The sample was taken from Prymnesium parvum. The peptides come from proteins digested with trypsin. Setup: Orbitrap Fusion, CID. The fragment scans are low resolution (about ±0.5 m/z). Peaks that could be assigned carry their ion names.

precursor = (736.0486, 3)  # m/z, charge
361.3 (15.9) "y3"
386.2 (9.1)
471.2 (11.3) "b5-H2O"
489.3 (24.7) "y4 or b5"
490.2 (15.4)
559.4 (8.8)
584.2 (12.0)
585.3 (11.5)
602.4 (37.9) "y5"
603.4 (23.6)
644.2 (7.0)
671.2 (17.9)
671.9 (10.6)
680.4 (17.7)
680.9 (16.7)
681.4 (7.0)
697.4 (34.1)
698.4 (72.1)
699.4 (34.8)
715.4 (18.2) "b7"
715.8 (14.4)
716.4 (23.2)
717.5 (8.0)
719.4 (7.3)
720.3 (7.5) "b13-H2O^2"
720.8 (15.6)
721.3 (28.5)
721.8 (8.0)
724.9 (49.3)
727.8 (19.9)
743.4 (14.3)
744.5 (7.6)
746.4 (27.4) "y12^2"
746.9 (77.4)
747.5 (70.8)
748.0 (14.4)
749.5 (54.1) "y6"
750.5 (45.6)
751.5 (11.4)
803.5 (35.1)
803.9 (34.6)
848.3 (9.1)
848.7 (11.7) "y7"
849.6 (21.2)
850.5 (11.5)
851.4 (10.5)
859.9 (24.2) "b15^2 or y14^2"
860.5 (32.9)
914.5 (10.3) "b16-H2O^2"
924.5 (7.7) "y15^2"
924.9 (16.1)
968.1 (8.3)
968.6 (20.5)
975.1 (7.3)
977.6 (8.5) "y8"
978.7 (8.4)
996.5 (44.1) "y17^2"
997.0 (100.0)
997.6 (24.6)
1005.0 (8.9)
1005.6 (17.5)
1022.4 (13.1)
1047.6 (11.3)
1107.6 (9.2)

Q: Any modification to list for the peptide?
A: Yes, the following: carbamidomethylation on C9.

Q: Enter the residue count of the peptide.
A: 19 residues in total.

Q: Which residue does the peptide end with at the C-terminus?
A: Lysine, written K.

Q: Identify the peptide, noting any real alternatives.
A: NTGSELLPC[+57.0215]KEEVFLQTLK, very strong, 99%

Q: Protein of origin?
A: Uncharacterized protein (AB1Y20_022302, A0AB34JJ75), residues 40 to 58.

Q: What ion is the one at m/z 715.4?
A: Ion: b7. m/z: 715.4. Corresponds to the first 7 residues (NTGSELL), charge 1+.